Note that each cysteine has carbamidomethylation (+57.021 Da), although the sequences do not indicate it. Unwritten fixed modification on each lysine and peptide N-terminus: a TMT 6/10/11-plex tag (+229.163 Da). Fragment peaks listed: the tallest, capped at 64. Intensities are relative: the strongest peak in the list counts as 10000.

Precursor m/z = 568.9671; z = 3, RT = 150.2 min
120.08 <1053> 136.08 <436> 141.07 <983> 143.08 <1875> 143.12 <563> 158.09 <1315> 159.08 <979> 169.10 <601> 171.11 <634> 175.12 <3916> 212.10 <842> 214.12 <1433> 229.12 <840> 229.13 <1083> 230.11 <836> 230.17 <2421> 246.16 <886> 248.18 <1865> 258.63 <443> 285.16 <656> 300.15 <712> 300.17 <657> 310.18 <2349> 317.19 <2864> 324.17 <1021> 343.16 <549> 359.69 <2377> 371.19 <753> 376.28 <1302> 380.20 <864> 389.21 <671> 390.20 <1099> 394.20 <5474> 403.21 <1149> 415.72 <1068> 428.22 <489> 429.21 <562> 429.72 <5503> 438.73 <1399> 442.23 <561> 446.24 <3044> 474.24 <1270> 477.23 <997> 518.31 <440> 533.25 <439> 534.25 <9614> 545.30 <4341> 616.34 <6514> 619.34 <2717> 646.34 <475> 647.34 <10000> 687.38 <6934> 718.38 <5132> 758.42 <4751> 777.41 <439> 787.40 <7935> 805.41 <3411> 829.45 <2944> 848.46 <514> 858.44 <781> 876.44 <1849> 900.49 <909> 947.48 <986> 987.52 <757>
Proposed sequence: CSGIASAAAAAVEAAR
Match confidence: 0.99
Runners-up: none in contention
PTMs: only the fixed ones
Chemical formula: C67[13C]4H122N21[15N]O24S
Precursor mass error: -1.9 ppm
Intensity explained: 76%
Bond coverage: 15 of 15
Neutral mass: 1703.879 Da
Order taken from the database: none
What each peak is:
120.08 <1053> [unassigned] 136.08 <436> [unassigned] 141.07 <983> [internal-AS-H2O] 143.08 <1875> [internal-AA] 143.12 <563> [internal-GI-CO] 158.09 <1315> [y1-NH3+] 159.08 <979> [internal-AS] 169.10 <601> [unassigned] 171.11 <634> [internal-GI] 175.12 <3916> [y1+] 212.10 <842> [internal-ASA-H2O] 214.12 <1433> [internal-AAA] 229.12 <840> [internal-VE] 229.13 <1083> [y2-NH3+] 230.11 <836> [internal-ASA] 230.17 <2421> [cleaved tag] 246.16 <886> [y2+] 248.18 <1865> [unassigned] 258.63 <443> [unassigned] 285.16 <656> [internal-AAAA] 300.15 <712> [unassigned] 300.17 <657> [y3-NH3+] 310.18 <2349> [unassigned] 317.19 <2864> [y3+] 324.17 <1021> [unassigned] 343.16 <549> [unassigned] 359.69 <2377> [unassigned] 371.19 <753> [internal-AAVE] 376.28 <1302> [unassigned] 380.20 <864> [unassigned] 389.21 <671> [unassigned] 390.20 <1099> [b1+] 394.20 <5474> [unassigned] 403.21 <1149> [unassigned] 415.72 <1068> [unassigned] 428.22 <489> [y4-H2O+] 429.21 <562> [y4-NH3+] 429.72 <5503> [unassigned] 438.73 <1399> [unassigned] 442.23 <561> [unassigned] 446.24 <3044> [y4+] 474.24 <1270> [unassigned] 477.23 <997> [b2+] 518.31 <440> [unassigned] 533.25 <439> [unassigned] 534.25 <9614> [b3+] 545.30 <4341> [y5+] 616.34 <6514> [y6+] 619.34 <2717> [a4+] 646.34 <475> [unassigned] 647.34 <10000> [b4+] 687.38 <6934> [y7+] 718.38 <5132> [b5+] 758.42 <4751> [y8+] 777.41 <439> [a6+] 787.40 <7935> [b6-H2O+] 805.41 <3411> [b6+] 829.45 <2944> [y9+] 848.46 <514> [a7+] 858.44 <781> [b7-H2O+] 876.44 <1849> [b7+] 900.49 <909> [y10+] 947.48 <986> [b8+] 987.52 <757> [y11+]

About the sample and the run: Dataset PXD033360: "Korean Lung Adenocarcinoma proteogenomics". The sample under study is from Homo sapiens. Cryo-pulverized tissue lysed in 8 M urea, reduced, alkylated, LysC/trypsin digested, TMT 10-plex labelled, high-pH reversed-phase fractionated (24 fractions), nanoLC C18 50 cm, 180 min gradient, Q Exactive DDA HCD. The sample: material: lung tissue; clinical group: never-smoker lung adenocarcinoma without EGFR or ALK alteration; extract: tryptic peptides, high-pH reversed-phase fraction, global proteome; fraction: 14. The digesting enzyme was trypsin. The peptide ions were fragmented by HCD; the mass spectrometer was Q Exactive.